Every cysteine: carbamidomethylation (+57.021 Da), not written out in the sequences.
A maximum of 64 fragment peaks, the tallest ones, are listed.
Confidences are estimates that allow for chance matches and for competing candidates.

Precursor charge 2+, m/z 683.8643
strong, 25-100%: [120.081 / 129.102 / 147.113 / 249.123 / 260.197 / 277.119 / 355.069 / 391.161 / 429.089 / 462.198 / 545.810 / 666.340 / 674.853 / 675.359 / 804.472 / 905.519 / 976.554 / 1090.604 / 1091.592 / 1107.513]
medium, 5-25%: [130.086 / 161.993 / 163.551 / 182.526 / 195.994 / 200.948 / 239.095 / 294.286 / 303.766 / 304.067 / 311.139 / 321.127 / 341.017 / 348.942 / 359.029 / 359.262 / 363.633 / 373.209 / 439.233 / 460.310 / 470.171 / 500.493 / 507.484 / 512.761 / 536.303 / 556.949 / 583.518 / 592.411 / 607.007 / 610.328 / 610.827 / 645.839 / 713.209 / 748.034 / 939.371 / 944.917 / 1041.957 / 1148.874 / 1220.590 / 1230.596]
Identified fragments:
  147.11 y(1)
  260.20 y(2)
  359.26 y(3)
  460.31 y(4)
  804.47 y(7)
  905.52 y(8)
  976.55 y(9)
  1090.60 y(10)
  545.81 y(10)²⁺
  610.33 y(11)²⁺
  277.12 b(2)
  391.16 b(3)
  462.20 b(4)
  1107.51 b(10)
  129.10 y(1)-H2O
  130.09 y(1)-NH3
  249.12 a(2)
  674.85 precursor-H2O²⁺
  675.36 precursor-NH3²⁺
  120.08 Imm-F
  610.83 y(11)²⁺ isotope
Leading candidate: FENATSEKTVIK
Confidence: almost certain
Formula: C60H99N15O21; Precursor error: +0.0 ppm; Share of listed intensity explained: 55%; Bonds covered: 9 of 11; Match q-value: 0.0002; From protein: Pre-mRNA-splicing factor ATP-dependent RNA helicase-like protein cdc28 (cdc28, Q10752); Residues: 502-513; Species: Schizosaccharomyces pombe; Stretches of unproven order: S6-K8

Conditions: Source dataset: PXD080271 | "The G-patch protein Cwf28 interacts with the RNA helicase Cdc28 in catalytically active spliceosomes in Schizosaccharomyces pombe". Species sampled: Schizosaccharomyces pombe. The study asks which proteins associate with the essential fission yeast G-patch protein Cwf28, to place it within the spliceosome. Native Cwf28-containing complexes were isolated by tandem affinity purification from a TAP-tagged strain and identified by LC-MS/MS. Two biological replicates were each measured in technical duplicate, with no control pulldown. Digestion of the proteins employed trypsin. MS/MS on LTQ Orbitrap Elite, fragmentation by HCD.